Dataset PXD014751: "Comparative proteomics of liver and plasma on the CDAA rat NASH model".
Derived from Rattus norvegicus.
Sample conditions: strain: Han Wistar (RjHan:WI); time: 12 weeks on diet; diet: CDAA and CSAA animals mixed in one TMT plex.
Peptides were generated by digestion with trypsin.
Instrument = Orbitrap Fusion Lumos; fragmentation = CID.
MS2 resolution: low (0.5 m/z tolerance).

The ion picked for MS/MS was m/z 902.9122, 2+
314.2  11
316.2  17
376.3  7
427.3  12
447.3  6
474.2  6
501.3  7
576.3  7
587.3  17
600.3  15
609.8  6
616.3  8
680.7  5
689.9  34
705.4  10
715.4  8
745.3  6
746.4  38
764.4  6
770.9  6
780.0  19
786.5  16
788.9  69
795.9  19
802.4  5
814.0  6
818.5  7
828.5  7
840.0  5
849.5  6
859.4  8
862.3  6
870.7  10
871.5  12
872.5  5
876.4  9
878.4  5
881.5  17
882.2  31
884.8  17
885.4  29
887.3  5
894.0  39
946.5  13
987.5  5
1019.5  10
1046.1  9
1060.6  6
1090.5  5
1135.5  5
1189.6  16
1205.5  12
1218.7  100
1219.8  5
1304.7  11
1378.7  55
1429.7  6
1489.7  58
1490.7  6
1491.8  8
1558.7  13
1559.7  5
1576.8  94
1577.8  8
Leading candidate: [TMT6plex]-GVDVDAC[Carbamidomethyl]NEDGQSPL, 0.99
PTMs: a TMT 6/10/11-plex tag on the N-terminus and carbamidomethylation on C7 | Formula: C70[13C]4H118N19[15N]O30S | Calculated monoisotopic mass: 1803.8148 Da | Precursor mass error: -2.7 ppm | Matched intensity: 37% | Cleavages seen: 8 of 14 | Taxon: Rattus norvegicus | Peptide ends: one end was not made by the enzyme
Marked peaks:
  316.2 y3
  616.3 y6
  745.3 y7
  859.4 y8
  1019.5 y9
  1090.5 y10
  1205.5 y11
  600.3 b4
  715.4 b5
  786.5 b6
  946.5 b7
  1060.6 b8
  1189.6 b9
  1489.7 b12
  1576.8 b13
  427.3 y4-NH3
  1558.7 b13-H2O
  1304.7 y12 or b10
  894.0 parent-H2O^2+
  1490.7 b12 13C
  1577.8 b13 13C